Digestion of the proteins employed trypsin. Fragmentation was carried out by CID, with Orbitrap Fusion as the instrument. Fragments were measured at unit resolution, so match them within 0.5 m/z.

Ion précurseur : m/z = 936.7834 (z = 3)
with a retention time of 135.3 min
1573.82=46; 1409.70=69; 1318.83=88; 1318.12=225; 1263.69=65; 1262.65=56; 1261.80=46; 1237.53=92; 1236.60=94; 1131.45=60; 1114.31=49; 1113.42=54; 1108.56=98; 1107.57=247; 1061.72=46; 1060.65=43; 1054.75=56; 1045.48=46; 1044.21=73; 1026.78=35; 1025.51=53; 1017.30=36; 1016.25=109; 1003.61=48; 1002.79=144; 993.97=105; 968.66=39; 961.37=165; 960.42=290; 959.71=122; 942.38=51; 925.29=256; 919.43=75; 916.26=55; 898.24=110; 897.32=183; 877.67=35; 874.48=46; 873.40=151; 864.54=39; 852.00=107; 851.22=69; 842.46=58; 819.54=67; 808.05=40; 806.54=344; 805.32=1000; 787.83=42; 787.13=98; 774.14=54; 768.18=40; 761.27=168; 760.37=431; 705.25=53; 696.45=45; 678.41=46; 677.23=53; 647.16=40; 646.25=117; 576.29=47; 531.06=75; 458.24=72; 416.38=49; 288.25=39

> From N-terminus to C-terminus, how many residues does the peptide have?
22 amino acid residues.

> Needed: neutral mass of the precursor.
The neutral mass is 2807.328 Da, from (m/z − 1.00728) × 3.

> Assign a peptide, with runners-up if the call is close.
[TMT6plex]-FQATQPGTSDFYEFSLNDDQLR 99%

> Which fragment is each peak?
* 288.25 = y2
* 416.38 = y3
* 576.29 = b3
* 646.25 = y5
* 647.16 = y5 13C
* 677.23 = b4
* 696.45 = b11-H2O++
* 705.25 = b11++
* 760.37 = y6
* 761.27 = y6 13C
* 774.14 = y12++
* 787.13 = b12++
* 805.32 = b5
* 842.46 = b13-H2O++
* 873.40 = y7
* 874.48 = y7 13C
* 925.29 = y15++ or b14++
* 959.71 = b15-H2O++ or b7
* 960.42 = y8
* 961.37 = y8 13C
* 968.66 = b15++
* 1002.79 = y17++
* 1016.25 = b16-H2O++
* 1060.65 = b8
* 1107.57 = y9
* 1108.56 = y9 13C
* 1236.60 = y10
* 1237.53 = y10 13C
* 1262.65 = b10
* 1409.70 = b11

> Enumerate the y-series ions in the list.
y2, y3, y5, y6, y7, y8, y9, y10, y12 and y17.